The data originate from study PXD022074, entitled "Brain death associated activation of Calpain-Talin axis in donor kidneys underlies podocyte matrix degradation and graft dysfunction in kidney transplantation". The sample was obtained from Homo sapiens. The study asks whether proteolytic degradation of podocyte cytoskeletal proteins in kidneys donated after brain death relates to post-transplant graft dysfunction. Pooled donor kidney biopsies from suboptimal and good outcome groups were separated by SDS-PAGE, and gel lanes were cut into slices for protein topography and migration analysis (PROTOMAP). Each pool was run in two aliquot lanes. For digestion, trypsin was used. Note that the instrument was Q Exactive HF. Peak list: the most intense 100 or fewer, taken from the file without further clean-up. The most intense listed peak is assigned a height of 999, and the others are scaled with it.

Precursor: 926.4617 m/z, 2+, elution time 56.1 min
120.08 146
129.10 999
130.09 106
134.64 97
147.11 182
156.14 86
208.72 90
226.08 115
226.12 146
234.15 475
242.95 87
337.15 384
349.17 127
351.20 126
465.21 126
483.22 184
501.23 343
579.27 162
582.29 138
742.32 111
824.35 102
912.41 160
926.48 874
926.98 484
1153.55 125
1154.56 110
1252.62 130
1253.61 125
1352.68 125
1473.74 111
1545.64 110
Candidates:
- ENKEVVLQWFTEN(+0.98)SK	confident, 99%
PTMs: deamidation on N13
Molecular formula: C83H126N20O28
Calculated monoisotopic mass: 1850.9050 Da
Precursor mass error: +2.1 ppm
Share of listed intensity explained: 50%
Cleavages seen: 7 of 14
Source protein: Aminopeptidase N (ANPEP, P15144)
Protein positions: 953-967
Observed mass: 1850.909 Da
Peak annotations: {"129.10": "y1-H2O", "234.15": "y2", "501.23": "b4", "483.22": "b4-H2O", "147.11": "y1", "912.41": "y7", "120.08": "immonium F", "582.29": "b5-H2O", "1252.62": "y10", "349.17": "y3", "1153.55": "y9", "226.08": "b2-H2O", "1154.56": "y9 isotope", "130.09": "y1-NH3"}